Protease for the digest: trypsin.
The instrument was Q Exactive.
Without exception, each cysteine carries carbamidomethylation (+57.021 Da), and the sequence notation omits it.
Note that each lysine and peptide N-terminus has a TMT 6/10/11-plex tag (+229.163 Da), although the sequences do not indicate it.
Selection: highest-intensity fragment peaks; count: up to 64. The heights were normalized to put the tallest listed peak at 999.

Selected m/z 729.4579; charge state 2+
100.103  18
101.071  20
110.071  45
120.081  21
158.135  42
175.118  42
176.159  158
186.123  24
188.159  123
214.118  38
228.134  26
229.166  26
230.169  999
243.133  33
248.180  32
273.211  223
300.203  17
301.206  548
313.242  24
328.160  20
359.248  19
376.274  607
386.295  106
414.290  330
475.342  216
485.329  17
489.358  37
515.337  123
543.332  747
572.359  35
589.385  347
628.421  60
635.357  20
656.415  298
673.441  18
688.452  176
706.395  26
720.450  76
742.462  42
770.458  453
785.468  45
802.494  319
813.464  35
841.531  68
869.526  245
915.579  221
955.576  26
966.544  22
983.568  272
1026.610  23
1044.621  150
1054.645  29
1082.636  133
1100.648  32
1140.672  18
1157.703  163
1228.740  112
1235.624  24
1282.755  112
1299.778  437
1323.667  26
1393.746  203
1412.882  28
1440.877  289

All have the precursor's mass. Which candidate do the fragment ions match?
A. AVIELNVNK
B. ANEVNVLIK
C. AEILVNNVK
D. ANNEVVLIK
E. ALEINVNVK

ALEINVNVK, candidate E. Matched b and y ion counts: 6 for A, 5 for B, 12 for C, 5 for D and 16 for E.

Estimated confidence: 99%
Marked peaks:
* 186.12 = int. NV-CO
* 214.12 = int. NV
* 228.13 = int. IN
* 230.17 = whole tag
* 243.13 = int. LE
* 273.21 = a1
* 301.21 = b1
* 328.16 = int. NVN
* 359.25 = y1-NH3
* 376.27 = y1
* 386.30 = a2
* 414.29 = b2
* 475.34 = y2
* 515.34 = a3
* 543.33 = b3
* 572.36 = y3-NH3
* 589.39 = y3
* 628.42 = a4
* 656.42 = b4
* 688.45 = y4
* 720.45 = p-H2O 2+
* 742.46 = a5
* 770.46 = b5
* 785.47 = y5-NH3
* 802.49 = y5
* 841.53 = a6
* 869.53 = b6
* 915.58 = y6
* 955.58 = a7
* 966.54 = b7-NH3
* 983.57 = b7
* 1026.61 = y7-H2O
* 1044.62 = y7
* 1054.65 = a8
* 1082.64 = b8
* 1140.67 = y8-NH3
* 1157.70 = y8